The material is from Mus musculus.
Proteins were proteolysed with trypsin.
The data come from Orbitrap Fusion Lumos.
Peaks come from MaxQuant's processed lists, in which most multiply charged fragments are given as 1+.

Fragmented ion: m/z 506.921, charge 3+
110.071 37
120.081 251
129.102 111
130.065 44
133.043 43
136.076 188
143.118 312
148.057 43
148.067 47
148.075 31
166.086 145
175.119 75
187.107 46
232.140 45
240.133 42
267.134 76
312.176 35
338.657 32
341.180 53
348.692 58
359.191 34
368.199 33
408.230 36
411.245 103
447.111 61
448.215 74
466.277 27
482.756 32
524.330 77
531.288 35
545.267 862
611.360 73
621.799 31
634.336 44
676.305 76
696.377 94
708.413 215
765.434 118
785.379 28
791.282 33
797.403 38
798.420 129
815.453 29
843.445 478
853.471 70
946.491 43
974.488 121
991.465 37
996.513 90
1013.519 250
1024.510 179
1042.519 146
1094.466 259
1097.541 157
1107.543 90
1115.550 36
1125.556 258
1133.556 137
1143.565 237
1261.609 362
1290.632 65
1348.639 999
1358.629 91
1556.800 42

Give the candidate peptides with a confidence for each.
[Carbamidomethyl]-LSNRPAFMPSEGR
Confidence in the match: 0.85
Lower-ranked matches: another sequence or form 0.15

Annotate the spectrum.
ion	m/z
imm. F	120.081
a1	143.118
y1	175.119
y2	232.140
b2-H2O	240.133
y6 2+	338.657
b6 2+	348.692
y4	448.215
y5	545.267
y6	676.305
b6	696.377
a7	815.453
b7	843.445
a8	946.491
b8	974.488
y9	991.465
y11	1261.609
y12	1348.639

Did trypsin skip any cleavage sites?
There are none.

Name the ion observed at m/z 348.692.
The annotation at m/z 348.692 is b6 2+, which stands for the first 6 residues (LSNRPA), charge 2+.

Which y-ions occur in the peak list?
y1, y2, y4, y5, y6, y9, y11 and y12.

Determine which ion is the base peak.
m/z: 1348.639 | Ion: y12 | Description: the last 12 residues (SNRPAFMPSEGR), charge 1+